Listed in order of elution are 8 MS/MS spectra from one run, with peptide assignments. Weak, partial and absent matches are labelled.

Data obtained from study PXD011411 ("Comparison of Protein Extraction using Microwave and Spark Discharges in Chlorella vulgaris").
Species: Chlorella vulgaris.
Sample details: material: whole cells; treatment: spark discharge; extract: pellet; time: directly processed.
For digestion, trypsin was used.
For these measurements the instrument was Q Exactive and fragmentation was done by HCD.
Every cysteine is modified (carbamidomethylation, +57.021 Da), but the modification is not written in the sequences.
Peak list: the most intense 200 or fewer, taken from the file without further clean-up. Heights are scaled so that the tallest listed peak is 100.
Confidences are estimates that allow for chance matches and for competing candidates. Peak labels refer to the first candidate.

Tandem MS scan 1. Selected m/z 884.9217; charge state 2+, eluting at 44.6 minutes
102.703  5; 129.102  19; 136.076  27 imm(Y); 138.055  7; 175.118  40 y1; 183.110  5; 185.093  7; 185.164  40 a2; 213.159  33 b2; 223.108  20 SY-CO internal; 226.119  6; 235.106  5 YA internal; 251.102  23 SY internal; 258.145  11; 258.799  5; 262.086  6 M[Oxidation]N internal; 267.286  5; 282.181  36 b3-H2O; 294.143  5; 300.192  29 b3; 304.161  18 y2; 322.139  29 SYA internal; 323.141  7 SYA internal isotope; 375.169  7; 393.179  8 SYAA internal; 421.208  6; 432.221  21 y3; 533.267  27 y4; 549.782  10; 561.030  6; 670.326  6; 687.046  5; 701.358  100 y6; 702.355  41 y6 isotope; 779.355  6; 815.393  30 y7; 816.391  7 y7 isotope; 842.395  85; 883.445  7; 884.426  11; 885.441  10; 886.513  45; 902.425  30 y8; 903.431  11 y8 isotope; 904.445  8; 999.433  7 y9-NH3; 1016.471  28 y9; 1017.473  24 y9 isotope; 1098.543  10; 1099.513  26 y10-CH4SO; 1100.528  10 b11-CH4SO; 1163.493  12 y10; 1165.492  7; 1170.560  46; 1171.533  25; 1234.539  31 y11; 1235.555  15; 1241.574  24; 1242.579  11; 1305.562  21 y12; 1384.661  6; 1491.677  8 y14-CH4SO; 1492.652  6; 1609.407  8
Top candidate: VLSYAAM[Oxidation]NSNPATQER as its M+1 isotope, 0.99
Elemental formula: C73H118N22O27S | Cleavages seen: 13 of 15 | Neutral mass: 1767.829 Da (M+1 peak)

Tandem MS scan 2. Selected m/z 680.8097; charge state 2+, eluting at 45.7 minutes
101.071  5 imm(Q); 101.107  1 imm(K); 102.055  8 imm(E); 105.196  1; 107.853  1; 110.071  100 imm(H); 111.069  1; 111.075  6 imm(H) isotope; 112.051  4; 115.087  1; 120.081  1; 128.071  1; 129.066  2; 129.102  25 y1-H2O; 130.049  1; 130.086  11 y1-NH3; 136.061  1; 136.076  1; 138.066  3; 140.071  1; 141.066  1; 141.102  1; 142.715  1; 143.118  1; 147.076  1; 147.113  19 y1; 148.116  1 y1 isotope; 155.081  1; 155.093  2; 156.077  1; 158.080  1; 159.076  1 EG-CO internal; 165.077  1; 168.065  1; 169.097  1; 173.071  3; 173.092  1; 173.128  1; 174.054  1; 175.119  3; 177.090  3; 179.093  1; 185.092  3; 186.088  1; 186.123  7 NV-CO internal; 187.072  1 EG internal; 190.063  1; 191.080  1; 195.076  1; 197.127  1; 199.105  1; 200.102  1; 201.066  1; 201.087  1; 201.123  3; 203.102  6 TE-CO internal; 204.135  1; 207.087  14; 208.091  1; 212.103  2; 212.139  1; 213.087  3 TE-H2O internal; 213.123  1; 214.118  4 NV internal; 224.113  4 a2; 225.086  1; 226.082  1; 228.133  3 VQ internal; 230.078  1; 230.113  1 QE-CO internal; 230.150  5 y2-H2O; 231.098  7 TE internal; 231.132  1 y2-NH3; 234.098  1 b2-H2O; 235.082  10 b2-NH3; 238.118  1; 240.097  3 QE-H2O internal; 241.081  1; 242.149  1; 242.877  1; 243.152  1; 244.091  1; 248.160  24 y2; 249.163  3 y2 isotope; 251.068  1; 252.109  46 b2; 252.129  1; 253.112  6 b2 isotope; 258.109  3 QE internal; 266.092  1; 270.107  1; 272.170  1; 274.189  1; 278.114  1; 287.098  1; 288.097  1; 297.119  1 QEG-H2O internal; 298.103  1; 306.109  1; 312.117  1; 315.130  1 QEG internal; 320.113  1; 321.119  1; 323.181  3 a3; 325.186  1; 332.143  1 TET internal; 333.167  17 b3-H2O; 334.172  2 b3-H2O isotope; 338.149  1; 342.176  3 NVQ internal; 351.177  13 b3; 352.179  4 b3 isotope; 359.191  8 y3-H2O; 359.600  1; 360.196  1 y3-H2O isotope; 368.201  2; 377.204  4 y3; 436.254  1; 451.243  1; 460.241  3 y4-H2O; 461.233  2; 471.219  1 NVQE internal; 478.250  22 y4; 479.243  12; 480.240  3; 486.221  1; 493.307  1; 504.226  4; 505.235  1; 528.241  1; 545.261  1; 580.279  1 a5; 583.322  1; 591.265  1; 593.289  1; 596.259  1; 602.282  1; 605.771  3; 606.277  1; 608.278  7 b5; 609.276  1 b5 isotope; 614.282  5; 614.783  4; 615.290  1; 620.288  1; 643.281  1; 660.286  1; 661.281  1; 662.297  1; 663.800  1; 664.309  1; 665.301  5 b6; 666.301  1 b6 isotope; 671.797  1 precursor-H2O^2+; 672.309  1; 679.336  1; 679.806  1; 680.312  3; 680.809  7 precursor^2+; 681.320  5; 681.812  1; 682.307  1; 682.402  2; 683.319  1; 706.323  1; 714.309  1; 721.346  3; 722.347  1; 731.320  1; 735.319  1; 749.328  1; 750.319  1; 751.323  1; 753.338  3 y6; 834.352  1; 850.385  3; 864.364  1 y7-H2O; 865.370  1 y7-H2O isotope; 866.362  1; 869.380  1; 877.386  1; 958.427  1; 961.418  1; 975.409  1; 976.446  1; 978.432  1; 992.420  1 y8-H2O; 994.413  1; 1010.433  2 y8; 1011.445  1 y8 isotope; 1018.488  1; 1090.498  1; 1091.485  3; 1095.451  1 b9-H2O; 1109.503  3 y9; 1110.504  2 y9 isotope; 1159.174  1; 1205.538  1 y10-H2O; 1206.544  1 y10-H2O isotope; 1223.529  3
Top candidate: HNVQEGW[Dioxidation]TETK, 0.90
Elemental formula: C57H85N17O22 | Cleavages seen: 8 of 10 | Neutral mass: 1359.605 Da

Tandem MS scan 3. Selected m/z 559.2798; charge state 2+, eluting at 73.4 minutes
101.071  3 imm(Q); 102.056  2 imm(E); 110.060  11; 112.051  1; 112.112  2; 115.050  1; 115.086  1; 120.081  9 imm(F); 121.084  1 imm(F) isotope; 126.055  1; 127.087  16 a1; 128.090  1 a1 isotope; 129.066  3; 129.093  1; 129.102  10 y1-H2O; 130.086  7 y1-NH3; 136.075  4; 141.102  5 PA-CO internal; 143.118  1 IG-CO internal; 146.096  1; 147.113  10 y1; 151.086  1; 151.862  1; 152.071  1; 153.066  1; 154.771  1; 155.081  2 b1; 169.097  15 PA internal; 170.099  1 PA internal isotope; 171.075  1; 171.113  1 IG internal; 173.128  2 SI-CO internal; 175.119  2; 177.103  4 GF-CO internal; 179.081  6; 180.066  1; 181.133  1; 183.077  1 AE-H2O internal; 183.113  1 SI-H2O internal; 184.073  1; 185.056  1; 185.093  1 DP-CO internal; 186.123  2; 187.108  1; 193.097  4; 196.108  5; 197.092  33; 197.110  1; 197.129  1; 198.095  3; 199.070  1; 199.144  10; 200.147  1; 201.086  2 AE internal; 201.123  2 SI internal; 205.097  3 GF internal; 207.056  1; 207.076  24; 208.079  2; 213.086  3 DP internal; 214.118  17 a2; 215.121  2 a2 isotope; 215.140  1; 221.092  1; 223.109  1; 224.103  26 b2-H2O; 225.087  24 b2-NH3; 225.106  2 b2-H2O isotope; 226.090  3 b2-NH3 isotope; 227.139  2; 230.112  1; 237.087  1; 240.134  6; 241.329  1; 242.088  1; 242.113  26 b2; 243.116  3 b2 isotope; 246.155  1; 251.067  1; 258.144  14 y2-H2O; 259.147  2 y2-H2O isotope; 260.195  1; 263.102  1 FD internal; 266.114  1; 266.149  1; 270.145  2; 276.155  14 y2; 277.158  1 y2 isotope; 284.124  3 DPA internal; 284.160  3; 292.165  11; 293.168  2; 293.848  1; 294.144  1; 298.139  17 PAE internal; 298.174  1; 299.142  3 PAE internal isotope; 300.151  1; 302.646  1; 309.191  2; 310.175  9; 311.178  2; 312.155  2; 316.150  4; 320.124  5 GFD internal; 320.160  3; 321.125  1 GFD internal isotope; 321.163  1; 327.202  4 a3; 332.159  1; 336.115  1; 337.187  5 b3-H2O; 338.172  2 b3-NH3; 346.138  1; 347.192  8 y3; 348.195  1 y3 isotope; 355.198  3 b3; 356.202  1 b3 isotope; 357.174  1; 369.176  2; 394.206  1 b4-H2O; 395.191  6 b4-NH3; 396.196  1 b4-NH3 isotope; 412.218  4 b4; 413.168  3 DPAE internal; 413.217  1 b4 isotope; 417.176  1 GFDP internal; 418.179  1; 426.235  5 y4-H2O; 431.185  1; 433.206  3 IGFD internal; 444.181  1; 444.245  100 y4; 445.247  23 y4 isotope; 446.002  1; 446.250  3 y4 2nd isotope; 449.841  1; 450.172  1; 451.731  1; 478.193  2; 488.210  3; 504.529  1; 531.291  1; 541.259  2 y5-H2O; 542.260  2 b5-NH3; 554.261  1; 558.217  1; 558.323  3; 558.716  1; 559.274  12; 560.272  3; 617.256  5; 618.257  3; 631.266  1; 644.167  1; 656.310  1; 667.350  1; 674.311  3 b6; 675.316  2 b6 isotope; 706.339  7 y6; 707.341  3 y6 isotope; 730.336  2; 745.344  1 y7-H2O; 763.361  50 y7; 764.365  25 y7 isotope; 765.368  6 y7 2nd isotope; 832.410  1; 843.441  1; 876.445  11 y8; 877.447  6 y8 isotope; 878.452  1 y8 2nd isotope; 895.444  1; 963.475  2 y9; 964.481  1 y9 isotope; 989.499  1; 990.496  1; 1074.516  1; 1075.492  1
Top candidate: [Delta:H(2)C(2)]-QSIGFDPAEK, 0.85
Cleavages seen: 8 of 9 | Neutral mass: 1116.545 Da

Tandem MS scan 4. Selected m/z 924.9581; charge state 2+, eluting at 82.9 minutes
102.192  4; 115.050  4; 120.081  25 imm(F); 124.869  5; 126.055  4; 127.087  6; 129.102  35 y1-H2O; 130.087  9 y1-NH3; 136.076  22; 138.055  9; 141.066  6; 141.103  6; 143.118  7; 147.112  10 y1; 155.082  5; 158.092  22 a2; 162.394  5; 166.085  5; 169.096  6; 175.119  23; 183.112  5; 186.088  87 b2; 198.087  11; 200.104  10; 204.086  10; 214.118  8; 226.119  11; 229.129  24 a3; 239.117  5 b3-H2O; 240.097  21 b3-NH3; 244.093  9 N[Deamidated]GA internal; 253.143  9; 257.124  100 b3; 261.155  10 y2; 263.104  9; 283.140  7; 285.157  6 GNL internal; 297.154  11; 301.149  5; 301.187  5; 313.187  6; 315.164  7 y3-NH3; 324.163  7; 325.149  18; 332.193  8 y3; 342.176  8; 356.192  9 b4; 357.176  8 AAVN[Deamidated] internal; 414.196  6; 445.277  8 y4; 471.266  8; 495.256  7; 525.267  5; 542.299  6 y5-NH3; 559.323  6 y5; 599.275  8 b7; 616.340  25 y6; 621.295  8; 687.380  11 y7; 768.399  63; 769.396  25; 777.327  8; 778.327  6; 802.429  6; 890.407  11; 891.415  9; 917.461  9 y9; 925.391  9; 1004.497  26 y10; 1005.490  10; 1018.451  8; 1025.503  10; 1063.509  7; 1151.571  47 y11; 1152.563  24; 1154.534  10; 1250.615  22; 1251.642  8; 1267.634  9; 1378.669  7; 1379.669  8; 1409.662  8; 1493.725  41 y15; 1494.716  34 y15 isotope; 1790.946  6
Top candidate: NAAVN[Deamidated]GAVFSTEAGNLANK, 0.90
Elemental formula: C78H125N23O29 | Cleavages seen: 14 of 18 | Neutral mass: 1847.902 Da

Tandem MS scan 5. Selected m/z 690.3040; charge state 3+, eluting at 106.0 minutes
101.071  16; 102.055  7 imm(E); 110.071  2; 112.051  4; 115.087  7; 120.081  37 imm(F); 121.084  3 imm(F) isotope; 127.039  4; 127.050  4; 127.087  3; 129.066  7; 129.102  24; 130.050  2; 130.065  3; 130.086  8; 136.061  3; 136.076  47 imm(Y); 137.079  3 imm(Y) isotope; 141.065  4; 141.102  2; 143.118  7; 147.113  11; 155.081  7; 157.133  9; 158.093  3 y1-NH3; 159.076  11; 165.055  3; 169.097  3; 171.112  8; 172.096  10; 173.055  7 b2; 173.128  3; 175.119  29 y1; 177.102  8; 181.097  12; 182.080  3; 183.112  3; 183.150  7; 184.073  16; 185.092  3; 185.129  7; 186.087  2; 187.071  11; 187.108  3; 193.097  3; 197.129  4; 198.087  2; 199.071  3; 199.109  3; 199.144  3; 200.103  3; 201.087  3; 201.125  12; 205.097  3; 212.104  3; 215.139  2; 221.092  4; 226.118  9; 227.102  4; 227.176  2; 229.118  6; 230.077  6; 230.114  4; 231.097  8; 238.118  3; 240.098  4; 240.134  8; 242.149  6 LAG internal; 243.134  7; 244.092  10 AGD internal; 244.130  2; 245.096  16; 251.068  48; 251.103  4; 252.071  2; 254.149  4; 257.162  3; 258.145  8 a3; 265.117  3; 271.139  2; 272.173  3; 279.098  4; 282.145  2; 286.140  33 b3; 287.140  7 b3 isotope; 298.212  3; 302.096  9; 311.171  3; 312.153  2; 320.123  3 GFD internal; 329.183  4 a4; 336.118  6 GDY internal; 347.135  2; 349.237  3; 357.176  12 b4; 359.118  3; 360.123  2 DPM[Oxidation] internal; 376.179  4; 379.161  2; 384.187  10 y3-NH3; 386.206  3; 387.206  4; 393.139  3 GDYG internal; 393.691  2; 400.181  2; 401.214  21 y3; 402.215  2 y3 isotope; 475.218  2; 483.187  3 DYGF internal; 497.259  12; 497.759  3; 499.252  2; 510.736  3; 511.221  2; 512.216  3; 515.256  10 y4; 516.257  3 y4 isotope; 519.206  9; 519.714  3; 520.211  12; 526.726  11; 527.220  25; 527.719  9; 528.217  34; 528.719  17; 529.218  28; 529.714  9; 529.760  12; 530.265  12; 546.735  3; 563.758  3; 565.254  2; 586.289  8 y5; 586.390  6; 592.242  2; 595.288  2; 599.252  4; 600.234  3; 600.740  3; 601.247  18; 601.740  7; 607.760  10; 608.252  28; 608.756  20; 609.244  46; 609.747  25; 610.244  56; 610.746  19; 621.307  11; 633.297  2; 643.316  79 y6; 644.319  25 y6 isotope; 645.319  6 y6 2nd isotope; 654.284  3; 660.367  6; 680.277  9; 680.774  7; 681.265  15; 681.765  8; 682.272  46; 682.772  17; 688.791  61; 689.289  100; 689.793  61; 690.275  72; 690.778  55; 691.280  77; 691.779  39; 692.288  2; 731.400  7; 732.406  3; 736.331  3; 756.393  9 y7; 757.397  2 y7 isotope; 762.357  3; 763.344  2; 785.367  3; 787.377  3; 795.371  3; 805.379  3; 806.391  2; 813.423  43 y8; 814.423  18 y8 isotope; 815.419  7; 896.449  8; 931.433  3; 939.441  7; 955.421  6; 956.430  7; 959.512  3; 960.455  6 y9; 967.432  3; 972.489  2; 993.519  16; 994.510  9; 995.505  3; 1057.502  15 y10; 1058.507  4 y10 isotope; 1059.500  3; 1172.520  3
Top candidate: GDLAGDYGFDPM[Oxidation]GLGANPER as its M+1 isotope, 0.90
Elemental formula: C88H130N24O32S | Cleavages seen: 12 of 19 | Neutral mass: 2067.890 Da (M+1 peak)

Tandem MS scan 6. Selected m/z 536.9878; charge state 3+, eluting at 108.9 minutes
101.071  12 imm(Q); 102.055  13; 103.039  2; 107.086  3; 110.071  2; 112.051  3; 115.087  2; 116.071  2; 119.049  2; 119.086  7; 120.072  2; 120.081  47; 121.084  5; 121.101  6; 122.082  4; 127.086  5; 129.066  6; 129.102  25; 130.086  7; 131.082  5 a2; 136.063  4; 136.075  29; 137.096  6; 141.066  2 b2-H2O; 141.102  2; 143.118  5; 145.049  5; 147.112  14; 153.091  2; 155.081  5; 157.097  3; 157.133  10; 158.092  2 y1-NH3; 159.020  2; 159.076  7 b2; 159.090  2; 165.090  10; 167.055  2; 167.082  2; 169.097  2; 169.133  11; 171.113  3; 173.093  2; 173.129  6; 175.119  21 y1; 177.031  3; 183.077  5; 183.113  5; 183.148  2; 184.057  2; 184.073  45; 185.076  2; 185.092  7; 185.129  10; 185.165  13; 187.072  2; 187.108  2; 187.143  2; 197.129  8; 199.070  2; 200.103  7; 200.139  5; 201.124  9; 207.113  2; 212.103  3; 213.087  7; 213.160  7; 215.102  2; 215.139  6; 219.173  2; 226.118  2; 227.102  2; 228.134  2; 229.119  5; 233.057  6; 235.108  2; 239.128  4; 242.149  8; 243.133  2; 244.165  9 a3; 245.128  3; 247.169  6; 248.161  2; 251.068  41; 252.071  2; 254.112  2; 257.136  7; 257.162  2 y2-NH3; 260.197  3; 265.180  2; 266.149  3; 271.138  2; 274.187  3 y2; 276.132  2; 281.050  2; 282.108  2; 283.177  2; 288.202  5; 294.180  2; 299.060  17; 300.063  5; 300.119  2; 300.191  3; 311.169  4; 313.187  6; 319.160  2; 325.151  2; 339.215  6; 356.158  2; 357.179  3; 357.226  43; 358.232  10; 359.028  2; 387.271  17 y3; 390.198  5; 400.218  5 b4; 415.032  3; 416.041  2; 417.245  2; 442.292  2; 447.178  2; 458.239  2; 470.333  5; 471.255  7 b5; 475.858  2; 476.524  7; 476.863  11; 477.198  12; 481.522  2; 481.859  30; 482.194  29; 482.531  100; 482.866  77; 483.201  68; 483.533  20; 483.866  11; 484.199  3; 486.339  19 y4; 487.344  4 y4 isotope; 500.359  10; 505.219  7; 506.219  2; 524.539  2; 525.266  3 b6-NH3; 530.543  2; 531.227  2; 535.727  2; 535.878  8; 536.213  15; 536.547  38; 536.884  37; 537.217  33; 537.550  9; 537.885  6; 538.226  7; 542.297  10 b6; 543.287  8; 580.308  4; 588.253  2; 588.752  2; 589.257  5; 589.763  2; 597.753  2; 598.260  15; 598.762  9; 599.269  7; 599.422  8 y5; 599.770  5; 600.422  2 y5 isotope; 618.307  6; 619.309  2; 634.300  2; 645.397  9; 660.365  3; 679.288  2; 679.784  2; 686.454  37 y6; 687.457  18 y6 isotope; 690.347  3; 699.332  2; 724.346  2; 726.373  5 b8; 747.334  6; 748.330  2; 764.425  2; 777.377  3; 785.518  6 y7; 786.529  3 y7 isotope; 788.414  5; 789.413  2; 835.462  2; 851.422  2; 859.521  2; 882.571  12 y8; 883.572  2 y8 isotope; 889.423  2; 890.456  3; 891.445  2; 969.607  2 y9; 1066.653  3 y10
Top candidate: SAIQAAPSPVSLVLVR as its M+1 isotope, 0.99
Elemental formula: C72H126N20O21 | Cleavages seen: 13 of 15 | Neutral mass: 1607.942 Da (M+1 peak)

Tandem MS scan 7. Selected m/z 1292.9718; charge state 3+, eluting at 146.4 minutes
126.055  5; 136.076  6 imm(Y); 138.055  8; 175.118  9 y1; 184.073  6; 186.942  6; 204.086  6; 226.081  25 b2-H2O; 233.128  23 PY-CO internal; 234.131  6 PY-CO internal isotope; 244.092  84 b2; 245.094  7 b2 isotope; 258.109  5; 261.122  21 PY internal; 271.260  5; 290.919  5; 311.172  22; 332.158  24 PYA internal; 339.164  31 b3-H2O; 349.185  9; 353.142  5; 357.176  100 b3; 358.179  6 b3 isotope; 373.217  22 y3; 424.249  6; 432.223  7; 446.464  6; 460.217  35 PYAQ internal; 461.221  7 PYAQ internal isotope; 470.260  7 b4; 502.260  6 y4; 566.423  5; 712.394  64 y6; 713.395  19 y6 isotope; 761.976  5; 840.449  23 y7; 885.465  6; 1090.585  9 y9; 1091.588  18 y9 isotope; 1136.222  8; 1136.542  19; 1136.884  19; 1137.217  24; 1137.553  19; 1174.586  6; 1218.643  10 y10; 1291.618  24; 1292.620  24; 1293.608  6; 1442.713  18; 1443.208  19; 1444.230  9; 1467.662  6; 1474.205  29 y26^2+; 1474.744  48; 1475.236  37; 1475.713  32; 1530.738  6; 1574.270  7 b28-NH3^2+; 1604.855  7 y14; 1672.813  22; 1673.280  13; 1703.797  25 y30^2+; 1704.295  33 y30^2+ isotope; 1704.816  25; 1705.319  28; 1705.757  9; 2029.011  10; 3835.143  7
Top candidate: ENLLPYAQPTM[Oxidation]DSVVSSPYYSSLVQHLQPIEPTR as its M+1 isotope, 0.45 or ENLLPYAQ[Deamidated]PTM[Oxidation]DSVVSSPYYSSLVQHLQPIEPTR, 0.40
Neutral mass: 3875.894 Da (M+1 peak)

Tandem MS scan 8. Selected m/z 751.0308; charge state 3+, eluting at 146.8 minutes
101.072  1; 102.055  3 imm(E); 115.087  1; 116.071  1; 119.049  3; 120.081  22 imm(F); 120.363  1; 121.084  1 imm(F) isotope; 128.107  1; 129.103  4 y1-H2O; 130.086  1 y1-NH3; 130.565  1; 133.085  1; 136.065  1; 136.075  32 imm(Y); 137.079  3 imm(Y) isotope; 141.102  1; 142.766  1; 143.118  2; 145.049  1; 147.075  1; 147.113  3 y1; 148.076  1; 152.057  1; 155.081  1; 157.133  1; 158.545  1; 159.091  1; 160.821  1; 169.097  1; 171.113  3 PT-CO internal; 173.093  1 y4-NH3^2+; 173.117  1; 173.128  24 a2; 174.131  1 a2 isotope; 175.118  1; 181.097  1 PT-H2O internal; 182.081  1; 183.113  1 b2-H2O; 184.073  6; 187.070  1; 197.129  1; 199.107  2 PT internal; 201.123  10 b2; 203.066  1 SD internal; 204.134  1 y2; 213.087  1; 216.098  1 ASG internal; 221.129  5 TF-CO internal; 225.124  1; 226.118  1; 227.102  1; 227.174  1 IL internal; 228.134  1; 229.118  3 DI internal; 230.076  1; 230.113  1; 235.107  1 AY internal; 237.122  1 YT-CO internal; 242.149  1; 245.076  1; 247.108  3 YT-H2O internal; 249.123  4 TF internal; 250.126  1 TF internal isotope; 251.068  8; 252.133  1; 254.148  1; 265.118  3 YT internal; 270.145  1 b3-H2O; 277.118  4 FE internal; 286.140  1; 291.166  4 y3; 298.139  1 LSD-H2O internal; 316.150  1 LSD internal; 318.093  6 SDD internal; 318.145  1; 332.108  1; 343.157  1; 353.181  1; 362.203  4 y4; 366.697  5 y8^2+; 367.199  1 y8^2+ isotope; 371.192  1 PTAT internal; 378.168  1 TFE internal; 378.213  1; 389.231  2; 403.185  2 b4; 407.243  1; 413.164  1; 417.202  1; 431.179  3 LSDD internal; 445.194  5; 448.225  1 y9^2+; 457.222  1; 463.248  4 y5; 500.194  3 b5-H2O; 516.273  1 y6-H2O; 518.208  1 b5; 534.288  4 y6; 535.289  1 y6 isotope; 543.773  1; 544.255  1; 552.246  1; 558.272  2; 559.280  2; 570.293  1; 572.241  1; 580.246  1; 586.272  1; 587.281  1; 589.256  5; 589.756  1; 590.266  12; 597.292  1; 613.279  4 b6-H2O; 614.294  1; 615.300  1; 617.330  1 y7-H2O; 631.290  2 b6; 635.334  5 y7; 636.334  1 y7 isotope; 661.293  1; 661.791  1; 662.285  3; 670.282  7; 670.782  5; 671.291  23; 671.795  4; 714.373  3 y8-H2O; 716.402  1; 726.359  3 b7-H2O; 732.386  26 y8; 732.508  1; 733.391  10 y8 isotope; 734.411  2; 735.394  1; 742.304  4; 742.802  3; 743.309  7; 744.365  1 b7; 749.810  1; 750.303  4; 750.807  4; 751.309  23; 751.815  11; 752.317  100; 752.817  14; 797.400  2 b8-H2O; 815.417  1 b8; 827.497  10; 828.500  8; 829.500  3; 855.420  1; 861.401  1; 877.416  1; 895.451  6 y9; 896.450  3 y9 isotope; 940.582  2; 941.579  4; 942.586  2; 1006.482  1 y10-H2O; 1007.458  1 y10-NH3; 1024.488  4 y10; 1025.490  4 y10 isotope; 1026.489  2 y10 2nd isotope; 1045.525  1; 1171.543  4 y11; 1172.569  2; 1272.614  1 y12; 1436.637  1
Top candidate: SLSDDILAYTFEYPTATASGK as its M+1 isotope, 0.99
Elemental formula: C101H152N22O36 | Cleavages seen: 18 of 20 | Neutral mass: 2250.071 Da (M+1 peak)